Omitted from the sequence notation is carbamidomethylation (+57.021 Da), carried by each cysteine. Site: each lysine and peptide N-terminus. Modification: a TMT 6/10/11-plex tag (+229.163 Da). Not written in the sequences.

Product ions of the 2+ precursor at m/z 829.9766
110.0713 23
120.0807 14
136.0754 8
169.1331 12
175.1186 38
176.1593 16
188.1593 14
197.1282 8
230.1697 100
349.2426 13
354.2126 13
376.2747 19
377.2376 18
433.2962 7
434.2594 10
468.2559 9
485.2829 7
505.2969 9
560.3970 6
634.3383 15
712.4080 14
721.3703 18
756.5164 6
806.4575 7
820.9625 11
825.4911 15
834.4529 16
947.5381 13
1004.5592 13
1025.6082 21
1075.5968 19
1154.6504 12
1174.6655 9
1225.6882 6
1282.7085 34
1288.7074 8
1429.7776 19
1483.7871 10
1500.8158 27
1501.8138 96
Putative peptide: FGAESILGAVGGPVR 99%
Formula: C72[13C]4H124N19[15N]O21; Monoisotopic mass: 1657.9354 Da; Mass error: +1.9 ppm; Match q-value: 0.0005; Taxon: Nematostella vectensis; Order not fixed by the main ion series: P13-V14
Ion assignments: 175.1186 y1 | 485.2829 y5 | 712.4080 y8 | 825.4911 y9 | 1025.6082 y11 | 1154.6504 y12 | 1225.6882 y13 | 1282.7085 y14 | 377.2376 b1 | 434.2594 b2 | 505.2969 b3 | 634.3383 b4 | 721.3703 b5 | 834.4529 b6 | 947.5381 b7 | 1004.5592 b8 | 1075.5968 b9 | 1174.6655 b10 | 1288.7074 b12 | 354.2126 y3-NH3 | 468.2559 y5-NH3 | 349.2426 a1 | 806.4575 a6 | 820.9625 p-H2O(2+) | 169.1331 internal PV-CO | 197.1282 internal PV | 120.0807 imm(F) | 230.1697 tag ion

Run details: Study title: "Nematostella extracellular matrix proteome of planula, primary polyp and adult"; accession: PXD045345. The analysed material came from Nematostella vectensis. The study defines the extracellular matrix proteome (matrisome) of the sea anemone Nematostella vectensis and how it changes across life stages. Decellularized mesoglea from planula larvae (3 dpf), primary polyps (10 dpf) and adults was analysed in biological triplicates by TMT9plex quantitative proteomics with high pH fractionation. The sample: material: decellularized mesoglea (extracellular matrix). Digestion protease: trypsin. Spectra were acquired on Q Exactive.